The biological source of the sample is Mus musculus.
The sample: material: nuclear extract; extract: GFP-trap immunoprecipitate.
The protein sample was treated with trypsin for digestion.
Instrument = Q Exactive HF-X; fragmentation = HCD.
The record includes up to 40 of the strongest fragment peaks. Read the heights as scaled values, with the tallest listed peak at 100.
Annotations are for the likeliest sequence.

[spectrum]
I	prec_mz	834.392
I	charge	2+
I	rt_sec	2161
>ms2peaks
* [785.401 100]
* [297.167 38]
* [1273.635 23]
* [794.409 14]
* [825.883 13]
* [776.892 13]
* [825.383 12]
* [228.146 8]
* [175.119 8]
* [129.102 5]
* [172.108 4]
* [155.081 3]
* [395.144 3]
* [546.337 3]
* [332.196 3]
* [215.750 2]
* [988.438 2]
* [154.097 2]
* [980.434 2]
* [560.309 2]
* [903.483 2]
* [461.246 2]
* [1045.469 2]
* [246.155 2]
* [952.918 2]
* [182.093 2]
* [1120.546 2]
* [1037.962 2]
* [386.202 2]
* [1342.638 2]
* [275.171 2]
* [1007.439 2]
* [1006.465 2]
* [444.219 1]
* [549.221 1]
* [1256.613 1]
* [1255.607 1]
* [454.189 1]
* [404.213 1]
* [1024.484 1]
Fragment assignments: y1+ +R at 175.119 | y2+ +A at 246.155 | y4+ +TN at 461.246 | y5+ +V at 560.309 | y8+ +ELT at 903.483 | y12+ at 1273.635 | b2+ +RA at 228.146 | b3+ +S[+79.9663] at 395.144 | b5+ +PG at 549.221 | y4-NH3+ at 444.219 | y12-H2O+ at 1255.607 | y12-NH3+ at 1256.613 | y13-H3PO4+ at 1342.638 | b3-H3PO4+ at 297.167 | precursor-H3PO4++ at 785.401 | precursor-H2O++ at 825.383 | precursor-NH3++ at 825.883 | PG internal at 155.081 | VTNA internal at 386.202
Ranked matches:
- RAS[+79.9663]PGSEELTVTNAR	99%
Chemical formula: C64H111N22O28P
Calculated monoisotopic mass: 1666.7676 Da
Intensity explained: 77%
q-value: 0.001
Neutral mass: 1666.769 Da
Order not fixed by the main ion series: R1-A2, P4-G5, S6-E7, E8-T10, T12-N13